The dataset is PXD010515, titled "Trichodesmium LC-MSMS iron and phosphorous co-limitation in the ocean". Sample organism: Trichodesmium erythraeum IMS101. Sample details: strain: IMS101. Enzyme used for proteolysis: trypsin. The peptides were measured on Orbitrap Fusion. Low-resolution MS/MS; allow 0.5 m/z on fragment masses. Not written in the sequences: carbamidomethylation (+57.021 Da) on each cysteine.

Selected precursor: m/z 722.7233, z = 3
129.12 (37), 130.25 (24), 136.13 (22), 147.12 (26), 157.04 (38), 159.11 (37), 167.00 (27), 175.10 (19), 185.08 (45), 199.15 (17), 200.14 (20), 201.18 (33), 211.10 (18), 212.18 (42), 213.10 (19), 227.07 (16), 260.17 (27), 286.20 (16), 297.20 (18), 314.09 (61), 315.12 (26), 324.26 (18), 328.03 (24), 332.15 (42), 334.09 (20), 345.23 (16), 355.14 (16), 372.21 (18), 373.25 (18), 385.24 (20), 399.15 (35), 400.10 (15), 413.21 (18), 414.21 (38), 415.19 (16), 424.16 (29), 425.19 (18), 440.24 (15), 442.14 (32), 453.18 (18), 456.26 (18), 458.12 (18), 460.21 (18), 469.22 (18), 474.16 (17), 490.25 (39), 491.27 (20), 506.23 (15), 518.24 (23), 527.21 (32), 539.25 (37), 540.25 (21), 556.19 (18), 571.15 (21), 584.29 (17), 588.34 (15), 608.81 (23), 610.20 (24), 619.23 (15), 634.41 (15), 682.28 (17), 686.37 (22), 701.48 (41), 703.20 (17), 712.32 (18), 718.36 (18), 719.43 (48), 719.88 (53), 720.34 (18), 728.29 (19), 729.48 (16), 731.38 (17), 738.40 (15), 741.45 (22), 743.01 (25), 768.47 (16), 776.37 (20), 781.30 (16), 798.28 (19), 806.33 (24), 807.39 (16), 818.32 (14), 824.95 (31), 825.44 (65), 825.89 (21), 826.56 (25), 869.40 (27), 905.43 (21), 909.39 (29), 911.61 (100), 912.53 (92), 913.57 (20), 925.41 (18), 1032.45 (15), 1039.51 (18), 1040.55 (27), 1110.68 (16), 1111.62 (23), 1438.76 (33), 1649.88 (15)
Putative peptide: PSFWPNPDDAKPLIQSILK
Confidence in the match: confident, 99%
Other possibilities: none
Modifications: none; Calculated monoisotopic mass: 2165.1521 Da; Precursor error: -1.9 ppm; Share of listed intensity explained: 30%; Bond coverage: 13 of 18; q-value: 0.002; Organism: Trichodesmium erythraeum; Measured neutral mass: 2165.148 Da; Stretches of unproven order: P1-S2, P7-D9, A10-K11, P12-L13
Fragment ions: y1 +K 147.12; y2 +L 260.17; y3 +I 373.25; y4 +S 460.21; y5 +Q 588.34; y6 +I 701.48; y8 +PL 911.61; y8 2+ 456.26; y10 +AK 1110.68; y10 2+ 556.19; y13 2+ +PDD 719.88; y14 2+ +N 776.37; y15 2+ +P 825.44; b2 +PS 185.08; b3 +F 332.15; b4 +W 518.24; y1-H2O 129.12; b3-H2O 314.09; b6-NH3 712.32; a2 157.04; y9 or b9-NH3 1039.51; imm(W) 159.11